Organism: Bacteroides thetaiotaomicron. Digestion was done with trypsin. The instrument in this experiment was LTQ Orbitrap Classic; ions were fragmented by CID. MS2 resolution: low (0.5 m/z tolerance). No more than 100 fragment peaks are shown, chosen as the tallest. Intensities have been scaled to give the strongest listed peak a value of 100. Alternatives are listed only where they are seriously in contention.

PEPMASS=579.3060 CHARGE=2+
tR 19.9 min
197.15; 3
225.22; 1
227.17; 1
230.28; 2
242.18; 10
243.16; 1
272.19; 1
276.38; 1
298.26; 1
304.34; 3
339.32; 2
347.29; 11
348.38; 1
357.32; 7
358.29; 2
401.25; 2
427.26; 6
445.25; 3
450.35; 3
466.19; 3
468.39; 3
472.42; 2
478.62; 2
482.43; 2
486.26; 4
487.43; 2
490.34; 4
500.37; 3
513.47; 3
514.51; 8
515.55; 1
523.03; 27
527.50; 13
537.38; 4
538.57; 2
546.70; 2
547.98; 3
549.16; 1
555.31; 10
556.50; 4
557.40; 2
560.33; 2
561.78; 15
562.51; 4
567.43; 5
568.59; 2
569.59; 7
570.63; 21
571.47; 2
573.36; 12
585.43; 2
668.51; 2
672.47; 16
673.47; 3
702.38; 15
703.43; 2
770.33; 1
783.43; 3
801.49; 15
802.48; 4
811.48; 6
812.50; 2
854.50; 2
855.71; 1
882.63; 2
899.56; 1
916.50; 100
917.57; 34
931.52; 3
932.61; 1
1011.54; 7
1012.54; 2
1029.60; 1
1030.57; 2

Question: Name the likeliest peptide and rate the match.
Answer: LKDEVPEAEK - very strong

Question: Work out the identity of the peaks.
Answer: 242.18 is b2+, 347.29 is y3+, 357.32 is b3+, 358.29 is b3+ M+1, 468.39 is b4-H2O+, 486.26 is b4+, 487.43 is b4+ M+1, 523.03 is y9++, 555.31 is y5-H2O+, 556.50 is y5-H2O+ M+1, 567.43 is b5-H2O+, 568.59 is b5-H2O+ M+1, 570.63 is precursor-H2O++, 573.36 is y5+, 672.47 is y6+, 673.47 is y6+ M+1, 783.43 is y7-H2O+, 801.49 is y7+, 802.48 is y7+ M+1, 811.48 is b7+, 812.50 is b7+ M+1, 854.50 is a8+, 916.50 is y8+, 917.57 is y8+ M+1, 1011.54 is b9+, 1012.54 is b9+ M+1

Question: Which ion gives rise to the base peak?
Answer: m/z 916.50 is assigned as y8+, that is, the last 8 residues (DEVPEAEK), charge 1+.

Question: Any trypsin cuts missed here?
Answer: 1 altogether: after K2.